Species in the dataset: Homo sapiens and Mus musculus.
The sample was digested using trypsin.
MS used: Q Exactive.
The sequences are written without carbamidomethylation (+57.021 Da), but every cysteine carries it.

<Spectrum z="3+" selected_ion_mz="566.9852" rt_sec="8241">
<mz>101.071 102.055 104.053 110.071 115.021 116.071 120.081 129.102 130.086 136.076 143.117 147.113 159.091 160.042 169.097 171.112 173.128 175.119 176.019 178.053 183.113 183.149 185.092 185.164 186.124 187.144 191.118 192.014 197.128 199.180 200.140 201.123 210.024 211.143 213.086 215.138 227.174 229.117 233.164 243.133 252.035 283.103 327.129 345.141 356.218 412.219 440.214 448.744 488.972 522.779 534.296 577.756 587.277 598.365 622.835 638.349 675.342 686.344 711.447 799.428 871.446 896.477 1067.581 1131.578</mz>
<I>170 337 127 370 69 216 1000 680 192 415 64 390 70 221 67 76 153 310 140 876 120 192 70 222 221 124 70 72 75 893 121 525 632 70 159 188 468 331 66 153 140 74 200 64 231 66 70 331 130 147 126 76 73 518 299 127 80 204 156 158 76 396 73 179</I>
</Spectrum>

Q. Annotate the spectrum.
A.
* 102.06 = immonium E
* 104.05 = immonium M
* 116.07 = y2-NH3++
* 129.10 = y1-H2O
* 130.09 = y1-NH3
* 147.11 = y1
* 199.18 = a2
* 227.17 = b2
* 356.22 = b3
* 522.78 = y9++
* 598.37 = y5
* 622.84 = y11++
* 711.45 = y6
* 1067.58 = y10-CH4SO
* 1131.58 = y10

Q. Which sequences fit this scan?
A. LLEVLSGEM[Oxidation]LPRPTK
Certainty: high, 99%